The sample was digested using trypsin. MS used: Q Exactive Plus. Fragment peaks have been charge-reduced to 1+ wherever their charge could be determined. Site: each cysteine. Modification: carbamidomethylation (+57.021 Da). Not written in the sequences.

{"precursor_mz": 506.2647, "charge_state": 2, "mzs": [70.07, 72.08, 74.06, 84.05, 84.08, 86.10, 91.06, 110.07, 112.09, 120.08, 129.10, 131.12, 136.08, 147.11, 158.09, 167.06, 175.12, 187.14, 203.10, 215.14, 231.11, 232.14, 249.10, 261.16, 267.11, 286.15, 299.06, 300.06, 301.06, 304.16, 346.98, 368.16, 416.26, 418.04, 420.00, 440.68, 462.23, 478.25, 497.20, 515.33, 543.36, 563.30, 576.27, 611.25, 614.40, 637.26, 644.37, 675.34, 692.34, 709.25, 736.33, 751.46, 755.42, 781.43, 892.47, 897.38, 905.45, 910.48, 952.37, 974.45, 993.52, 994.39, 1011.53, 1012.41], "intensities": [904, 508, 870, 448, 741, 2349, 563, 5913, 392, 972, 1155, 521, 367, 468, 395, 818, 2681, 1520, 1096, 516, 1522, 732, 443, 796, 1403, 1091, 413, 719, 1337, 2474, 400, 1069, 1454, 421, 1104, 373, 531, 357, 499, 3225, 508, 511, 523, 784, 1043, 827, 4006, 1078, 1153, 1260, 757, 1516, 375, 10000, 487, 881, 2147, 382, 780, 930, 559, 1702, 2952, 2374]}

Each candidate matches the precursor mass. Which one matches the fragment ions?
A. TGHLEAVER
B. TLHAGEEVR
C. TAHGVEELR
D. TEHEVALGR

D
b and y ions with a match: 3 for A, 3 for B, 2 for C and 9 for D.

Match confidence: very strong, 99%
Annotation: 175.12 is y1, 232.14 is y2, 416.26 is y4, 515.33 is y5, 644.37 is y6, 781.43 is y7, 910.48 is y8, 368.16 is b3, 497.20 is b4, 158.09 is y1-NH3, 892.47 is y8-H2O, 74.06 is a1, 203.10 is a2, 1011.53 is prec, 249.10 is internal EH-H2O, 267.11 is internal EH, 72.08 is immonium V, 84.05 is immonium E-H2O, 86.10 is immonium L/I, 110.07 is immonium H, 112.09 is immonium R-NH3